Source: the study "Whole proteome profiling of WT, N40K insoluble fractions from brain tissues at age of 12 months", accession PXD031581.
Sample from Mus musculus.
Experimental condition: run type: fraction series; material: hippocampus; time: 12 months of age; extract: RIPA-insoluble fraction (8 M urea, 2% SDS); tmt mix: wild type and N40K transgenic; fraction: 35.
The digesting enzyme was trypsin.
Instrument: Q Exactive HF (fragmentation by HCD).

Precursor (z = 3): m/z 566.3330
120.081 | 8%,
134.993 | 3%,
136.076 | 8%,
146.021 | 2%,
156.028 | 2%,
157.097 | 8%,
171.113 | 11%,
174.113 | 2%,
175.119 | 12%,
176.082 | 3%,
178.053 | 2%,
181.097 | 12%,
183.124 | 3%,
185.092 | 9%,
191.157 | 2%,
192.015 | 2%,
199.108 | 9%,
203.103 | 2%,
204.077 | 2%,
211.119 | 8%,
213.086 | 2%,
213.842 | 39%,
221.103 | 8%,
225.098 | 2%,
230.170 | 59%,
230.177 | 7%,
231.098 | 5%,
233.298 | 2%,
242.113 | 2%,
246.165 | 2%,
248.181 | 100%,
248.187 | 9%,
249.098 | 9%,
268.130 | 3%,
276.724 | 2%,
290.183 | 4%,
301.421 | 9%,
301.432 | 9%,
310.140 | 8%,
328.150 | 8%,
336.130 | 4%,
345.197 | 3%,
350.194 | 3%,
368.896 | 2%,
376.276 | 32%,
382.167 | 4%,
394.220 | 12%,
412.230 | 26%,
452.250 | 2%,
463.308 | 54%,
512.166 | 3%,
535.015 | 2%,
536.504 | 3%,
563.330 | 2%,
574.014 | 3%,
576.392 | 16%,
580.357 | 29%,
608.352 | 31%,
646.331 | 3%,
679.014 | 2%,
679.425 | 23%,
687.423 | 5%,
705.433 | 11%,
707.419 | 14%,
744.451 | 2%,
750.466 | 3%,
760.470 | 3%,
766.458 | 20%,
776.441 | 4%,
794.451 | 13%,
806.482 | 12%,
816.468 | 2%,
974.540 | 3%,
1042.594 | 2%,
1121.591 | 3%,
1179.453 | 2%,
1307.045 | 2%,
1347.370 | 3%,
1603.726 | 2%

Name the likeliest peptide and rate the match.
RAPSPVVSPTELSK(+229.16) - 99%

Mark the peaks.
b2-NH3 (211.12), cleaved tag (230.17), internal PTE-H2O (310.14), internal PTE (328.15), y1 (376.28), b4-H2O (394.22), b4 (412.23), y2 (463.31), y3 (576.39), a6 (580.36), b6 (608.35), a7 (679.43), y4-H2O (687.42), y4 (705.43), b7 (707.42), a8 (766.46), b8-H2O (776.44), b8 (794.45), y5 (806.48), b10-H2O (974.54), b11 (1121.59)